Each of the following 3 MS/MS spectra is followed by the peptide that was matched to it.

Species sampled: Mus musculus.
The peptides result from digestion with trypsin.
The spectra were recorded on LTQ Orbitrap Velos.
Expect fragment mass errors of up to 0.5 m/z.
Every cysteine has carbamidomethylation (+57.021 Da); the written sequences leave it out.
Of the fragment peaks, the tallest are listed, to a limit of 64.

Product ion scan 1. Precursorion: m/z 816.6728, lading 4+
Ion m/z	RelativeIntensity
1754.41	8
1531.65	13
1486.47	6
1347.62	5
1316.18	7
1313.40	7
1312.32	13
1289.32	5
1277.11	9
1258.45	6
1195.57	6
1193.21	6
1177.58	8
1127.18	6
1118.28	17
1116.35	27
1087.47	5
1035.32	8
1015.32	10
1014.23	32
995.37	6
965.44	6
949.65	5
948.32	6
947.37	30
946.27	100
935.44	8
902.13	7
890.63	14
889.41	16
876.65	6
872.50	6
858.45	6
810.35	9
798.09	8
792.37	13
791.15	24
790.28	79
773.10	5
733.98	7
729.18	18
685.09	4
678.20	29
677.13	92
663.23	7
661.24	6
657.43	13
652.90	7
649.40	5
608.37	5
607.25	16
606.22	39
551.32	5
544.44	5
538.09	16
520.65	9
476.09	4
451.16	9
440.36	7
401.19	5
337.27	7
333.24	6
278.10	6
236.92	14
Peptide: HVFGESDELIGQKVSHALAEGLGVIACIGEK
Probability correct: 99%
Formula: C143H231N39O46S
Protein match: Triosephosphate isomerase (Tpi1, P17751)
Species: Mus musculus
Neutral mass: 3262.662 Da
Peak annotations:
236.92 b2
451.16 b8^2
606.22 y5
607.25 y5 isotope
677.13 y6
678.20 y6 isotope
773.10 y7-NH3
790.28 y7
791.15 y7 isotope
810.35 y16-H2O^2
889.41 y8
946.27 y9
947.37 y9 isotope
965.44 b18-H2O^2
1014.23 b9
1015.32 b9 isotope
1116.35 y11
1127.18 b10
1312.32 b12
1313.40 b12 isotope
1347.62 y26^2

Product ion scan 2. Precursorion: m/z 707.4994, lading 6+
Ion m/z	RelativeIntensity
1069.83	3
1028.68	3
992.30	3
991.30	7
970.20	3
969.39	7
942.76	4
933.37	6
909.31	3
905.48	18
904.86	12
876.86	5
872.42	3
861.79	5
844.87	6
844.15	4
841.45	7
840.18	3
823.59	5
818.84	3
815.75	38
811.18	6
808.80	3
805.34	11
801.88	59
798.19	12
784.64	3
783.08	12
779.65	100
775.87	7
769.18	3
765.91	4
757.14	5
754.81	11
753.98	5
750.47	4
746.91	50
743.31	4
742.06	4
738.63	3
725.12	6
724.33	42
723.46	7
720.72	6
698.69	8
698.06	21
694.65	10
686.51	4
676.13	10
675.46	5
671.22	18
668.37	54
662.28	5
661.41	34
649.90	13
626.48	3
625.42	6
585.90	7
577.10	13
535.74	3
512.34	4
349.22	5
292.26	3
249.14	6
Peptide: GYQYILECDHHGGDYKHWPEWGSHAQTSQIQSIRR
Probability correct: 90%
Formula: C187H267N57O56S
Neutral mass: 4238.953 Da
Peak annotations:
349.22 b3
512.34 b4
625.42 b5
626.48 b5 isotope
661.41 y17^3

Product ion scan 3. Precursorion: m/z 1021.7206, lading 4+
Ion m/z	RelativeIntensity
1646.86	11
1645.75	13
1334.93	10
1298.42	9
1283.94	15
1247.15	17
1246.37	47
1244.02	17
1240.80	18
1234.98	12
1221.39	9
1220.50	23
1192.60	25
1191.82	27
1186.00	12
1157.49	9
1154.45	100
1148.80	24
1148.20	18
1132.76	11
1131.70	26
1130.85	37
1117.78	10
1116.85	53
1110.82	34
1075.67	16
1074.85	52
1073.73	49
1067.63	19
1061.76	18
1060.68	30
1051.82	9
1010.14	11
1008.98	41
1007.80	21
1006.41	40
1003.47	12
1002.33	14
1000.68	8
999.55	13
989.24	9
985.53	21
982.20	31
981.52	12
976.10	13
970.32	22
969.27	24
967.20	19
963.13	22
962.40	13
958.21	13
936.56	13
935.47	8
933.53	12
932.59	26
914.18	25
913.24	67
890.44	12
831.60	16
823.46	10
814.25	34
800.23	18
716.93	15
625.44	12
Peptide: GYQYILECDHHGGDYKHWPEWGSHAQTSQIQSIR
Probability correct: 90%
Formula: C181H255N53O55S
Neutral mass: 4082.853 Da
Peak annotations:
625.44 b5
716.93 y18^3
800.23 y14^2
831.60 y7
890.44 y23^3
913.24 y16^2
932.59 y8
933.53 y8 isotope
969.27 b16^2
999.55 a8
1006.41 y17^2
1008.98 b25^3
1051.82 b26^3
1060.68 y9
1061.76 y9 isotope
1074.85 y18^2
1130.85 b18^2
1191.82 y30^3
1220.50 y20^2
1244.02 b20^2
1246.37 y31^3
1334.93 y23^2
1645.75 b14
1646.86 b14 isotope